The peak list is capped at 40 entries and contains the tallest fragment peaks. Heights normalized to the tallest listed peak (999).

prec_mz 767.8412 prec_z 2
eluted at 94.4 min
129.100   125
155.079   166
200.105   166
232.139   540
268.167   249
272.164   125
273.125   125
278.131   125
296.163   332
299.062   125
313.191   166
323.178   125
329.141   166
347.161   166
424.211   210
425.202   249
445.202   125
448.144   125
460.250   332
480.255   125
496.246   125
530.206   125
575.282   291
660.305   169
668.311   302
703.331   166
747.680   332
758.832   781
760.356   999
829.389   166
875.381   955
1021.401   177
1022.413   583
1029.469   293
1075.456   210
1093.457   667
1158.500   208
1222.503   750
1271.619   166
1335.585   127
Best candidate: QAIEAM(ox)N(deam)GQDLDGR (prob. 0.99)
Modified residues: oxidation on M6 and deamidation on N7
Molecular formula: C60H99N19O26S
Matched intensity: 72%
Residues the ladder does not order: Q1-A2, G13-R14
Labelled peaks:
129.100   125 n/a
155.079   166 n/a
200.105   166 b2
232.139   540 y2
268.167   249 n/a
272.164   125 n/a
273.125   125 n/a
278.131   125 n/a
296.163   332 b3-NH3
299.062   125 n/a
313.191   166 b3
323.178   125 n/a
329.141   166 n/a
347.161   166 y3
424.211   210 b4-H2O
425.202   249 b4-NH3
445.202   125 n/a
448.144   125 n/a
460.250   332 y4
480.255   125 n/a
496.246   125 b5-NH3
530.206   125 n/a
575.282   291 y5
660.305   169 b6
668.311   302 n/a
703.331   166 y6
747.680   332 n/a
758.832   781 precursor-H2O++
760.356   999 y7
829.389   166 n/a
875.381   955 y8
1021.401   177 n/a
1022.413   583 y9
1029.469   293 n/a
1075.456   210 b10
1093.457   667 y10
1158.500   208 y11-CH4SO
1222.503   750 y11
1271.619   166 n/a
1335.585   127 y12

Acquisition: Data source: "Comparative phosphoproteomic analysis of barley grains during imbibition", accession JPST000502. Embryos from imbibed half-grains were extracted in 8 M urea, digested with Lys-C and trypsin, and SDB-XC desalted. Phosphopeptides were enriched by HAMMOC titania tips and analysed by LC-MS/MS on a TripleTOF 5600. Sample details: organism: Hordeum vulgare; strain: Golden Promise; material: embryo; extract: phosphopeptide enrichment (HAMMOC, titania). Proteins were subjected to digestion with trypsin. The mass spectrometer used for acquisition was TripleTOF 5600.